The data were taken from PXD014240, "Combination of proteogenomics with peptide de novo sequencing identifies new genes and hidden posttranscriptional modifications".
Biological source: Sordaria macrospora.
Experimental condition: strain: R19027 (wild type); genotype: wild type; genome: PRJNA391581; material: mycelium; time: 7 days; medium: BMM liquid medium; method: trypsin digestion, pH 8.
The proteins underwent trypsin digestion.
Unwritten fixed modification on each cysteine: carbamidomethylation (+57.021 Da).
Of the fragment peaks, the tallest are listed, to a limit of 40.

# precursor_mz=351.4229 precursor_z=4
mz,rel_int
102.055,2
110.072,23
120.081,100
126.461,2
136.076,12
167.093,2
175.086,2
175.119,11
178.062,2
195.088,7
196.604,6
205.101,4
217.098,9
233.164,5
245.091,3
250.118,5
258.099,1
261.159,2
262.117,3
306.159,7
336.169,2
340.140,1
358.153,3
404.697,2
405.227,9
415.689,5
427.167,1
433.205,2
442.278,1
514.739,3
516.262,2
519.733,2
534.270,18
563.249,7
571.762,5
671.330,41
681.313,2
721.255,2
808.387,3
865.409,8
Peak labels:
m/z 175.12: y1 +R
m/z 306.16: y2 +M
m/z 405.23: y3 +V
m/z 534.27: y4 +E
m/z 671.33: y5 +H
m/z 336.17: y5++
m/z 808.39: y6 +H
m/z 404.70: y6++
m/z 865.41: y7 +G
m/z 433.21: y7++
m/z 514.74: y8++ +Y
m/z 571.76: y9++ +N
m/z 261.16: b2 +LF
m/z 516.26: y4-H2O
m/z 563.25: y9-NH3++
m/z 233.16: a2
m/z 167.09: int. GH-CO
m/z 195.09: int. GH
m/z 262.12: int. FN
m/z 358.15: int. YGH
m/z 102.06: immonium E
m/z 110.07: immonium H
m/z 120.08: immonium F
m/z 136.08: immonium Y
Candidates, best first: {"LFNYGHHEVMR": 0.99}
PTMs: none | Matched intensity: 85% | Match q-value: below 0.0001